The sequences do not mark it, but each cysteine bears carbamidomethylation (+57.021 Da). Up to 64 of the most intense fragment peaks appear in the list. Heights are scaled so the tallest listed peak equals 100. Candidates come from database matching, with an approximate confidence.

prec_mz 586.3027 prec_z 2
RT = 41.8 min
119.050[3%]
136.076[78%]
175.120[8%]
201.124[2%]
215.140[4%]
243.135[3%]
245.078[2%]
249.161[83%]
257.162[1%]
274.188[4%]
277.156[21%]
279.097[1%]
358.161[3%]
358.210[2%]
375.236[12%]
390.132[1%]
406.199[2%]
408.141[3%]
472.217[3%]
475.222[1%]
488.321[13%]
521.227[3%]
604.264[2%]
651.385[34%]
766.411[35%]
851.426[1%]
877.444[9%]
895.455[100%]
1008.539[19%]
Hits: {"YLEDYLTVR": 0.99}
Mods: none; Chemical formula: C54H82N12O17; Monoisotopic mass: 1170.5921 Da; Precursor mass error: -1.1 ppm; Intensity explained: 98%; Bond coverage: 8 of 8; From protein: Protein arginine N-methyltransferase 8 (PRMT8, Q9NR22); Taxon: Homo sapiens; Measured neutral mass: 1170.591 Da; Order not shown by the fragments: none
Assigned peaks:
119.050[3%] unassigned
136.076[78%] Y immonium
175.120[8%] y1
201.124[2%] int. TV
215.140[4%] int. LT
243.135[3%] int. LE
245.078[2%] int. ED
249.161[83%] a2
257.162[1%] y2-17
274.188[4%] y2
277.156[21%] b2
279.097[1%] int. DY
358.161[3%] int. LED
358.210[2%] y3-17
375.236[12%] y3
390.132[1%] int. EDY-18
406.199[2%] b3
408.141[3%] int. EDY
472.217[3%] unassigned
475.222[1%] unassigned
488.321[13%] y4
521.227[3%] b4
604.264[2%] unassigned
651.385[34%] y5
766.411[35%] y6
851.426[1%] unassigned
877.444[9%] y7-18
895.455[100%] y7
1008.539[19%] y8

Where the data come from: The biological material was derived from Homo sapiens. The experiment used HCD for fragmentation.